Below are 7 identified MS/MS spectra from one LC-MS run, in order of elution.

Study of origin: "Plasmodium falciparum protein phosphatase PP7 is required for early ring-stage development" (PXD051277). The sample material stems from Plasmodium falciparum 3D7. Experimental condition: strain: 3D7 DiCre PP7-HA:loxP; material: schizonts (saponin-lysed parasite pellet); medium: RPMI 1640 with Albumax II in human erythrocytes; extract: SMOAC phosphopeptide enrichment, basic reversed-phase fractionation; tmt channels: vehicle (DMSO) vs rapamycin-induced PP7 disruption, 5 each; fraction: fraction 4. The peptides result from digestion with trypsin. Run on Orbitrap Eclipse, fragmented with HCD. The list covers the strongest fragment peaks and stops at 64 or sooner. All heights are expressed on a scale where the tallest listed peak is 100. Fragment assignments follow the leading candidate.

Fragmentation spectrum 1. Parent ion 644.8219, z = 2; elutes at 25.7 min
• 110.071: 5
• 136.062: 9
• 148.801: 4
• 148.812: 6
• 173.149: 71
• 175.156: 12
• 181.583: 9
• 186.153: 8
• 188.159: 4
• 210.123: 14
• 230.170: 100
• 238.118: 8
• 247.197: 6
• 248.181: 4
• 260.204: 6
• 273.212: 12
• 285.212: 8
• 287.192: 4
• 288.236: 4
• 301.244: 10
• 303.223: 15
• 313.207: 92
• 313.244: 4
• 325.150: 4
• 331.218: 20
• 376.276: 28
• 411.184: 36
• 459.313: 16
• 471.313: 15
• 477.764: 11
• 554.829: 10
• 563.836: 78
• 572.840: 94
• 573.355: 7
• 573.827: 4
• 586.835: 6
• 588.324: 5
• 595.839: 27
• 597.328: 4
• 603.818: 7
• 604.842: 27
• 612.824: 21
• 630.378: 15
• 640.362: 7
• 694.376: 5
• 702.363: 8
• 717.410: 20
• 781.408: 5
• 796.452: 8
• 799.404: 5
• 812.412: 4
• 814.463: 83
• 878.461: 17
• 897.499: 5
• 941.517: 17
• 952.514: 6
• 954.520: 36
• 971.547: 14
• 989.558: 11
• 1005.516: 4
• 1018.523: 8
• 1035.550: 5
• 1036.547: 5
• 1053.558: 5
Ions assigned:
y1: 376.276
y4: 694.376
y5: 781.408
y6: 878.461
b1: 411.184
y2-CH4SO: 459.313
y3-CH4SO: 573.355
y4-CH4SO: 630.378
y5-CH4SO: 717.410
y6-CH4SO: 814.463
precursor-H3PO4²⁺: 595.839
precursor-CH4SO²⁺: 612.824
cleaved tag: 230.170
Call: (tmt)-T(ph)PSGNM(ox)K(tmt) [0.90]
Mods: a TMT 6/10/11-plex tag on the N-terminus, phosphorylation on T1, oxidation on M6 and a TMT 6/10/11-plex tag on K7
Elemental formula: C45[13C]8H92N11[15N]2O19PS
Monoisotopic mass: 1287.6300 Da
Precursor error: -0.6 ppm
Matched intensity: 33%

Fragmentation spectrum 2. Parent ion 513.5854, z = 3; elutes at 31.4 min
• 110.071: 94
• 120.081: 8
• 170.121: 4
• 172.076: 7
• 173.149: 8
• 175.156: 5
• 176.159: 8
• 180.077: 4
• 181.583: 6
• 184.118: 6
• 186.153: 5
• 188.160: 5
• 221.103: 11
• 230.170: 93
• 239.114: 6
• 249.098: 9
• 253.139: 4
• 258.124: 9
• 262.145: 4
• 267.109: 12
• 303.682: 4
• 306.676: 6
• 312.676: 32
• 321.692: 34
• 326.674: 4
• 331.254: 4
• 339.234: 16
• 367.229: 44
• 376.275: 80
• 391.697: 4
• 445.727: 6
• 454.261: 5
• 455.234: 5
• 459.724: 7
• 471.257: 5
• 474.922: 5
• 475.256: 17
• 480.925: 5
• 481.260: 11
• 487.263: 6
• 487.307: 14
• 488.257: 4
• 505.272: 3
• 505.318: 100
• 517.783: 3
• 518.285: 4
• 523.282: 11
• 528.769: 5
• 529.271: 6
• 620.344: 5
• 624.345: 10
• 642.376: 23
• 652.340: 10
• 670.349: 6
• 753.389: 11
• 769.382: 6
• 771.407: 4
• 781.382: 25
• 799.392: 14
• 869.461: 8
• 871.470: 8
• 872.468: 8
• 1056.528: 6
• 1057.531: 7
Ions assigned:
y1: 376.275
y2: 505.318
y3: 642.376
y3²⁺: 321.692
b1: 367.229
b1²⁺: 184.118
b2: 454.261
y2-H2O: 487.307
b3-H3PO4: 523.282
b3-H3PO4²⁺: 262.145
b4-H3PO4: 670.349
b5-H3PO4: 799.392
a1: 339.234
precursor-H3PO4³⁺: 480.925
internal EH-CO: 239.114
internal EH-H2O: 249.098
internal EH: 267.109
imm H: 110.071
imm F: 120.081
cleaved tag: 230.170
Call: (tmt)-HSS(ph)FEHEK(tmt) [0.95]
Mods: a TMT 6/10/11-plex tag on the N-terminus, phosphorylation on S3 and a TMT 6/10/11-plex tag on K8
Elemental formula: C59[13C]8H102N15[15N]2O22P
Monoisotopic mass: 1537.7332 Da
Precursor error: +0.8 ppm
Matched intensity: 64%

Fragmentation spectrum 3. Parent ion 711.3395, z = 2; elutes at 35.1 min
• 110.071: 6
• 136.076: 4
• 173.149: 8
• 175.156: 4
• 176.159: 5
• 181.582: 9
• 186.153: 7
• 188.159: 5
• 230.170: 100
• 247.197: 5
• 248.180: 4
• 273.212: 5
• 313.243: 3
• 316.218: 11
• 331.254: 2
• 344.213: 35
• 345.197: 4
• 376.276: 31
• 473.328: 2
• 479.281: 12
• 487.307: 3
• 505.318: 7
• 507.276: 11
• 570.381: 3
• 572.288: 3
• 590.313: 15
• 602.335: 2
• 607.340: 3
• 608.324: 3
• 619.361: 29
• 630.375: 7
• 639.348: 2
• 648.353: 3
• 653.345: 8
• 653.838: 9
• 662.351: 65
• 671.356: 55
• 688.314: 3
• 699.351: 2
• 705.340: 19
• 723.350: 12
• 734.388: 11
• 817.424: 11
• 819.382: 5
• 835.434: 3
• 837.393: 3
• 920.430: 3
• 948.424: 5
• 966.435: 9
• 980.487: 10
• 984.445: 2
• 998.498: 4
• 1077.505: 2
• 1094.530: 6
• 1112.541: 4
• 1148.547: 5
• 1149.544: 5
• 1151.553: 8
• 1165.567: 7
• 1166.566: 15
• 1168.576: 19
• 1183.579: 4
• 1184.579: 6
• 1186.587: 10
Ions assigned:
y1: 376.276
y2: 505.318
y3: 619.361
y4: 734.388
b1: 344.213
b2: 507.276
y2-H2O: 487.307
y3-NH3: 602.335
y5-H3PO4: 817.424
y6-H3PO4: 980.487
b3-H3PO4: 590.313
b4-H3PO4: 705.340
b5-H3PO4: 819.382
b6-H3PO4: 948.424
a1: 316.218
a2: 479.281
precursor-H3PO4²⁺: 662.351
imm Y: 136.076
cleaved tag: 230.170
Call: (tmt)-NYT(ph)DNEK(tmt) [0.99]
Mods: a TMT 6/10/11-plex tag on the N-terminus, phosphorylation on T3 and a TMT 6/10/11-plex tag on K7
Elemental formula: C52[13C]8H95N12[15N]2O23P
Monoisotopic mass: 1420.6641 Da
Precursor error: +0.2 ppm
Matched intensity: 56%

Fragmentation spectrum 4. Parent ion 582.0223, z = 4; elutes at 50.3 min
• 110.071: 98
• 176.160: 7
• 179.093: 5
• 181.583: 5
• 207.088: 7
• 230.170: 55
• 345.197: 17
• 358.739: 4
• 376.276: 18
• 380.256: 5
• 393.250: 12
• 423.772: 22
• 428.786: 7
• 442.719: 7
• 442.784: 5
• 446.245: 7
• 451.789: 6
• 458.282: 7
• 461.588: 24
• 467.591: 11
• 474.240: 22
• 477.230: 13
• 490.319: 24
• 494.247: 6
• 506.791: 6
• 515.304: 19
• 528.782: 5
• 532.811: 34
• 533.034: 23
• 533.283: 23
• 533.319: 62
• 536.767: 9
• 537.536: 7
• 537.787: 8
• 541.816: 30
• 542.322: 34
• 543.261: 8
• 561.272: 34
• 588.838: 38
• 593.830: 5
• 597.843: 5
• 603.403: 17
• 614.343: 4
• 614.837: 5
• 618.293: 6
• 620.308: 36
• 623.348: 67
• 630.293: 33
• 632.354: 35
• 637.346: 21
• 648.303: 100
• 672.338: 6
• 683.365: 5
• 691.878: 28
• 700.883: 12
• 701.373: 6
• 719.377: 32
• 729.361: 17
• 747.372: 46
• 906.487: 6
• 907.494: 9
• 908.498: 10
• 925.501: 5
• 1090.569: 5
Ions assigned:
y1: 376.276
y2: 490.319
y3: 603.403
y4²⁺: 380.256
y5²⁺: 423.772
b1: 345.197
b2: 474.240
b3: 561.272
b4: 648.303
b5: 747.372
b6²⁺: 442.719
y6-H3PO4²⁺: 458.282
y7-H3PO4²⁺: 515.304
y8-H3PO4²⁺: 588.838
y9-H3PO4²⁺: 672.338
b3-H2O: 543.261
b4-H2O: 630.293
b5-H2O: 729.361
b7-H3PO4²⁺: 477.230
a2: 446.245
a4: 620.308
a5: 719.377
imm H: 110.071
cleaved tag: 230.170
Call: (tmt)-DESSVHS(ph)FNS(ph)SRLNK(tmt) [0.85] / (tmt)-DESSVHS(ph)FNSS(ph)RLNK(tmt) [0.15]
Mods: a TMT 6/10/11-plex tag on the N-terminus, phosphorylation on S7, phosphorylation on S10 and a TMT 6/10/11-plex tag on K15
Elemental formula: C86[13C]8H153N25[15N]2O37P2
Monoisotopic mass: 2324.0605 Da
Precursor error: -0.2 ppm
Matched intensity: 54%

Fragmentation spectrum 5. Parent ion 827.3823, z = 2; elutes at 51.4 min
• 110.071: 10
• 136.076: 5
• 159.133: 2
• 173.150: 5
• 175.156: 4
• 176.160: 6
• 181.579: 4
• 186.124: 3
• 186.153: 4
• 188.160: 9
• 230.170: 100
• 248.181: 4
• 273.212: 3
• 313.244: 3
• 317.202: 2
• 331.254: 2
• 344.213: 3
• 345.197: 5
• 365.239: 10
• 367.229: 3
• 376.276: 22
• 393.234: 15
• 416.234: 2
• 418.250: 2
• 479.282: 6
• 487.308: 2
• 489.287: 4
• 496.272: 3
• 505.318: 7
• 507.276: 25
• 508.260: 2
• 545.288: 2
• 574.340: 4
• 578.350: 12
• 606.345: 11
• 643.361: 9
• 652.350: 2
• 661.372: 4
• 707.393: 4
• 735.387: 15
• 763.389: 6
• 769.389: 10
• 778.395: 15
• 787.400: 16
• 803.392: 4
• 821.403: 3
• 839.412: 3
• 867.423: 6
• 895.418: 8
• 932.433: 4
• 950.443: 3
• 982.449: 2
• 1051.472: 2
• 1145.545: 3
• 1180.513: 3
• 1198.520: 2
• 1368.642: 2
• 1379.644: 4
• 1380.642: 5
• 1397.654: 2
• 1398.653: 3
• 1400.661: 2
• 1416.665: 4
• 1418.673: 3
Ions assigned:
y1: 376.276
y2: 505.318
b1: 393.234
b2: 507.276
b3: 606.345
b4: 735.387
b5: 895.418
b6: 982.449
y2-H2O: 487.308
y3-H3PO4: 574.340
y4-H3PO4: 661.372
y5-H3PO4: 821.403
y6-H3PO4: 950.443
b7-H3PO4: 1051.472
b8-H3PO4: 1180.513
a1: 365.239
a2: 479.282
a3: 578.350
a4: 707.393
a5: 867.423
precursor-H3PO4²⁺: 778.395
imm Y: 136.076
cleaved tag: 230.170
Call: (tmt)-YNVEC(cam)SS(ph)EK(tmt) [0.98]
Mods: a TMT 6/10/11-plex tag on the N-terminus, carbamidomethylation on C5, phosphorylation on S7 and a TMT 6/10/11-plex tag on K9
Elemental formula: C61[13C]8H111N14[15N]2O26PS
Monoisotopic mass: 1652.7523 Da
Precursor error: -1.4 ppm
Matched intensity: 63%

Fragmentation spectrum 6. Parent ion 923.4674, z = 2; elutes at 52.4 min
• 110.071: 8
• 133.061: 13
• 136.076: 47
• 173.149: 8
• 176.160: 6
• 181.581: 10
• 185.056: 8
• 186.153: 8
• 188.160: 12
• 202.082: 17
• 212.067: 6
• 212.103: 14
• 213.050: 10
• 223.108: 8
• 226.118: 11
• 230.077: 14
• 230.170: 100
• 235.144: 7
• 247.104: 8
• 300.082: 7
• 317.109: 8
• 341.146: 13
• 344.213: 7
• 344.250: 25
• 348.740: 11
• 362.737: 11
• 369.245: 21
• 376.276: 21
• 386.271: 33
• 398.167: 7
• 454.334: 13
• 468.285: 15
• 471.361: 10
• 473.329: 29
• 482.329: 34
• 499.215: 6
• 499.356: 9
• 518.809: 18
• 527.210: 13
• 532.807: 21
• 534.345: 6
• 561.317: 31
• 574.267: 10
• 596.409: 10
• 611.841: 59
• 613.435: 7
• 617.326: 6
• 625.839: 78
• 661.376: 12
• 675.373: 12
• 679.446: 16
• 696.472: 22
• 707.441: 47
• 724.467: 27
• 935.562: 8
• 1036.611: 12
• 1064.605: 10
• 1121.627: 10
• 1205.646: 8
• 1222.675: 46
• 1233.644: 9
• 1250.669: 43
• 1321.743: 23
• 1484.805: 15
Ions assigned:
y1: 133.061
y2: 247.104
b1: 386.271
b2: 499.356
b3: 596.409
b4: 724.467
b6: 935.562
b7: 1064.605
b7²⁺: 532.807
b8: 1121.627
b8²⁺: 561.317
b9: 1250.669
b9²⁺: 625.839
b10²⁺: 675.373
y2-NH3: 230.077
y3-NH3: 317.109
b2-NH3: 482.329
b4-NH3: 707.441
b9-NH3: 1233.644
b9-NH3²⁺: 617.326
a2: 471.361
a4: 696.472
a7: 1036.611
a9: 1222.675
internal SN: 202.082
internal PN: 212.103
internal PQ: 226.118
internal PNE: 341.146
internal PNEG: 398.167
internal PNEGE: 527.210
imm Y: 136.076
cleaved tag: 230.170
Call: (tmt)-RLPQPNEGEVYSNN [0.99]
Mods: a TMT 6/10/11-plex tag on the N-terminus
Elemental formula: C76[13C]4H125N22[15N]O27
Monoisotopic mass: 1844.9220 Da
Precursor error: -0.9 ppm
Matched intensity: 63%

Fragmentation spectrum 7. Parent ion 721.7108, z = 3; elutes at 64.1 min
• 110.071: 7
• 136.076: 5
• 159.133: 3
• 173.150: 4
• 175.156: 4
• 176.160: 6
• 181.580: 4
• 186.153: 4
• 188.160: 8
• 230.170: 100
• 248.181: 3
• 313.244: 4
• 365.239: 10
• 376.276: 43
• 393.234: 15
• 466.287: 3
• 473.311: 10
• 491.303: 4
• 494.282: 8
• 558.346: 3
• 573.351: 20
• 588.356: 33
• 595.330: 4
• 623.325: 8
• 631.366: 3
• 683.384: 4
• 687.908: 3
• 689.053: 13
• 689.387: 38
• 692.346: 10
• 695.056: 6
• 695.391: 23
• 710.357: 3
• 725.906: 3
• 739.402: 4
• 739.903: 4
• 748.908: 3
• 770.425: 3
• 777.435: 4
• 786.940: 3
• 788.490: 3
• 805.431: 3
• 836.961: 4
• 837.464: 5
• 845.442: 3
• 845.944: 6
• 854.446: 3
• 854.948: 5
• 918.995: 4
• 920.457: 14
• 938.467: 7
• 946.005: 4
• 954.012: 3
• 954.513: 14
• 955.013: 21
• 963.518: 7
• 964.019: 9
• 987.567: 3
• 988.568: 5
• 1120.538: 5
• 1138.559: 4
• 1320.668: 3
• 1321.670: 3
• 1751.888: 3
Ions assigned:
y1: 376.276
y2: 491.303
y3: 588.356
y4²⁺: 473.311
y6²⁺: 573.351
b1: 393.234
b2: 494.282
b3: 623.325
y11-H3PO4²⁺: 836.961
b4-H3PO4: 692.346
b5-H3PO4: 805.431
b6-H3PO4: 920.457
b8-H3PO4: 1120.538
b9-H3PO4²⁺: 739.402
b11-H3PO4²⁺: 845.442
a1: 365.239
a2: 466.287
a3: 595.330
precursor-H3PO4³⁺: 689.053
internal AEK(tmt): 558.346
imm Y: 136.076
cleaved tag: 230.170
b9-H3PO4²⁺ M+1: 739.903
y11-H3PO4²⁺ M+1: 837.464
b11-H3PO4²⁺ M+1: 845.944
Call: (tmt)-YTES(ph)IDAEK(tmt)PDK(tmt) [0.99]
Mods: a TMT 6/10/11-plex tag on the N-terminus, phosphorylation on S4, a TMT 6/10/11-plex tag on K9 and a TMT 6/10/11-plex tag on K12
Elemental formula: C84[13C]12H155N17[15N]3O33P
Monoisotopic mass: 2162.1117 Da
Precursor error: -0.5 ppm
Matched intensity: 58%